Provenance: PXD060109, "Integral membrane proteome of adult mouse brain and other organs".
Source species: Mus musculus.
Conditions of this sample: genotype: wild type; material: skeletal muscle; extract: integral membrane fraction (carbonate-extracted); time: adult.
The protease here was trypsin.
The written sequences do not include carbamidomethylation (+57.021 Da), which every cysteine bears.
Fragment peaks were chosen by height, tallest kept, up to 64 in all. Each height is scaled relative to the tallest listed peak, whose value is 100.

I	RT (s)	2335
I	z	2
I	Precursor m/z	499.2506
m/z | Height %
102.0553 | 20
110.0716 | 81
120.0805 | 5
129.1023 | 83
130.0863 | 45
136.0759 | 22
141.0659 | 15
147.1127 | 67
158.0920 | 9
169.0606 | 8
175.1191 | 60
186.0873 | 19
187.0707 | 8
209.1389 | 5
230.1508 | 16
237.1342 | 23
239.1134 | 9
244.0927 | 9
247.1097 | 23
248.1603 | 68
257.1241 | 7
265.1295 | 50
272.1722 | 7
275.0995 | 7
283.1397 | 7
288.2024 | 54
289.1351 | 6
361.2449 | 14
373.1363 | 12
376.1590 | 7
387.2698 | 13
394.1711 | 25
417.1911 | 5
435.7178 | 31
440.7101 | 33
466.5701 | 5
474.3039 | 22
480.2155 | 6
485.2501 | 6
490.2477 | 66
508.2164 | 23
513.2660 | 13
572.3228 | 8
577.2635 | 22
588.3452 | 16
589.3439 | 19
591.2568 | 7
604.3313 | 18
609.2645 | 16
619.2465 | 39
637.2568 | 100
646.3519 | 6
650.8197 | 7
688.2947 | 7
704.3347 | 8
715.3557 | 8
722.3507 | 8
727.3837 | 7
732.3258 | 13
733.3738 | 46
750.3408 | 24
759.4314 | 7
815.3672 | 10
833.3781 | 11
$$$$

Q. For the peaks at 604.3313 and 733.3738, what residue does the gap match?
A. Here the gap is 129.0425, a match for glutamate (E) with its residue mass of 129.0426.

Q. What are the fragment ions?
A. immonium E at 102.0553, immonium H at 110.0716, y1-H2O+ at 129.1023, y1-NH3+ at 130.0863, y1+ at 147.1127, y2-H2O+ at 230.1508, a2+ at 237.1342, int(EN) at 244.0927, y2+ at 248.1603, b2+ at 265.1295, y3+ at 361.2449, int(ENE) at 373.1363, b3-H2O+ at 376.1590, b3+ at 394.1711, b7-H2O++ at 417.1911, y7++ at 435.7178, prec-H2O++ at 490.2477, b4+ at 508.2164, y5+ at 604.3313, a5+ at 609.2645, b5-H2O+ at 619.2465, b5+ at 637.2568, y6-H2O+ at 715.3557, a6+ at 722.3507, b6-H2O+ at 732.3258, y6+ at 733.3738, b6+ at 750.3408, b7-H2O+ at 833.3781

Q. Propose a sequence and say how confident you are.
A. (+27.99)-VHENEITK
Certainty: 90%

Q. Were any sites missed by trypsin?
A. No.